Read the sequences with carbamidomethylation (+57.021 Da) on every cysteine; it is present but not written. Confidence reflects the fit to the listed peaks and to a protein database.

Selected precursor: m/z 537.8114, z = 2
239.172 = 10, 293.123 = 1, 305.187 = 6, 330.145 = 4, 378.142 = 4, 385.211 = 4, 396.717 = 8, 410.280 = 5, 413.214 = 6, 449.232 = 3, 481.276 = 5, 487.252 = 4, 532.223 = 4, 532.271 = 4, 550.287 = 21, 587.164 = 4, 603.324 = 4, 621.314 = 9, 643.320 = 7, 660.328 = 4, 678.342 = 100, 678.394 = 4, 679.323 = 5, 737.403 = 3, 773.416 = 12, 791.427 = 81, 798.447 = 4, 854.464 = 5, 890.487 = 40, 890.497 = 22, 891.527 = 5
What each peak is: 678.342 (y8), 791.427 (y9), 890.497 (y10), 550.287 (y6), 773.416 (y9-H2O), 621.314 (y7), 305.187 (y3), 532.271 (y6-H2O), 660.328 (y8-H2O), 449.232 (y5)
Assignment: ALVIGATGSTGK (0.99)
Modifications: none
Elemental formula: C46H83N13O16
Calculated mass: 1073.6081 Da
Precursor mass error: +0.2 ppm
Intensity explained: 66%
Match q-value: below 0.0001
Order taken from the database: A1-L2, G8-S9, T10-K12

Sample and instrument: Taxon: Flavobacterium johnsoniae. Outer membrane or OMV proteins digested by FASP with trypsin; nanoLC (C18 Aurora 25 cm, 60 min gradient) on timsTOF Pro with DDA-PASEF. Sample details: medium: CYE medium. The digest was prepared with trypsin. These spectra were measured on timsTOF Pro.